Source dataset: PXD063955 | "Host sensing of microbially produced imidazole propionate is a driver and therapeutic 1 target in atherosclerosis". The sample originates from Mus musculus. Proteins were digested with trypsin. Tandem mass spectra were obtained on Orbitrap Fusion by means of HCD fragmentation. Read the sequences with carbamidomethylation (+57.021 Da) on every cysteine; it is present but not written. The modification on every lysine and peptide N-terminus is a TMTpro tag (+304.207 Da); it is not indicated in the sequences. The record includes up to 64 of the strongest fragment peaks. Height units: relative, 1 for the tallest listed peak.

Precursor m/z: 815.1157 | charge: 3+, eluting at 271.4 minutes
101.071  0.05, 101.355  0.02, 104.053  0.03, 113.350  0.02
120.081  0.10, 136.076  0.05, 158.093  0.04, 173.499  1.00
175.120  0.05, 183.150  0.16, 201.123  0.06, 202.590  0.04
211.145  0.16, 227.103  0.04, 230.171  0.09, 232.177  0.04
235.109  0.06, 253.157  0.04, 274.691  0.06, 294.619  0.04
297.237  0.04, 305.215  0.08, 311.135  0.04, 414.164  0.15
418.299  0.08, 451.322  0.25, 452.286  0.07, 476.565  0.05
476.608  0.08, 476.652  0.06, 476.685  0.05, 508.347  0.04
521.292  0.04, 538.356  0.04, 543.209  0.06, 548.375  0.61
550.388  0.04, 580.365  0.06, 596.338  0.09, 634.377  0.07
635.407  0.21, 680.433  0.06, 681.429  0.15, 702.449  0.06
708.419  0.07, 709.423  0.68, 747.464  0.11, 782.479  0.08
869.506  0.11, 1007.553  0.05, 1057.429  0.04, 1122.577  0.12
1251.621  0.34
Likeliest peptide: FSGLPSNDEPILSFSPK
ID confidence: firm, 99%
Modified residues: only the fixed ones | Error: -1.6 ppm | Matched intensity: 59% | Bond coverage: 11 of 16 | Organism: Mus musculus | Observed mass: 2442.325 Da
Marked peaks: 709.423 -> b4, 548.375 -> y2, 1251.621 -> b9, 451.322 -> y1, 635.407 -> y3, 183.150 -> int. LP-CO, 211.145 -> int. LP, 681.429 -> a4, 414.164 -> int. PSND, 1122.577 -> b8, 869.506 -> y5, 120.081 -> imm F, 596.338 -> b3, 305.215 -> tag ion, 782.479 -> y4, 452.286 -> b1, 235.109 -> int. SF, 274.691 -> y2 2+, 201.123 -> int. LS, 543.209 -> int. PSNDE, 1007.553 -> b7, 227.103 -> int. EP